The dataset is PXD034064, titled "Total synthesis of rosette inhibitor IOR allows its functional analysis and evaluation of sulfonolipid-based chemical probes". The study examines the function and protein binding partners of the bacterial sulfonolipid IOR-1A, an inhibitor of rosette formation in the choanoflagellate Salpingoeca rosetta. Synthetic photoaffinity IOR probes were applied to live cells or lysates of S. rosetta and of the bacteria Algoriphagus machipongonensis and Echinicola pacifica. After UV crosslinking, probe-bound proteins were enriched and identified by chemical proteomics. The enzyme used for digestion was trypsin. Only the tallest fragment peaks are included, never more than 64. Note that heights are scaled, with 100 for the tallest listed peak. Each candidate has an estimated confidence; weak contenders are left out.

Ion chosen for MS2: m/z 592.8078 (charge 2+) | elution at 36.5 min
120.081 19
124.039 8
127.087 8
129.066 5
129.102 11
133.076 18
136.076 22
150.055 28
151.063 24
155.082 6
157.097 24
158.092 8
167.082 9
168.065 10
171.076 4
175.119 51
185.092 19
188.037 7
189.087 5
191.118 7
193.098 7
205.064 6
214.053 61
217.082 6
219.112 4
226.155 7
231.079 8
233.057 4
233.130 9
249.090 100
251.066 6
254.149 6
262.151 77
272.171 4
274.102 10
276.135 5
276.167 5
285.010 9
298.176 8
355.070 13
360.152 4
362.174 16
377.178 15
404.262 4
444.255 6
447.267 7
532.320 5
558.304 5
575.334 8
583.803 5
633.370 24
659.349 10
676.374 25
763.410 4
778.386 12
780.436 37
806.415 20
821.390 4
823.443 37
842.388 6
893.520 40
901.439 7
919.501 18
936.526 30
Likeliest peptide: TM[+15.9949]IFTQTK[+43.0058]R
Reliability: fairly confident
Mods: oxidation on M2 and carbamylation on K8
Precursor mass error: -0.8 ppm
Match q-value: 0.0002
Observed mass: 1183.601 Da
Residues whose order the peaks leave open: T1-M2, T5-Q6, T7-K8
Assigned peaks: 120.081 (F immonium); 158.092 (y1-17); 175.119 (y1); 185.092 (b2-64); 231.079 (b2-18); 249.090 (b2); 298.176 (b3-64); 362.174 (b3); 447.267 (y3); 558.304 (y4-17); 583.803 (precursor-18^2); 659.349 (y5-17); 676.374 (y5); 806.415 (y6-17); 821.390 (b7-18); 823.443 (y6); 919.501 (y7-17); 936.526 (y7)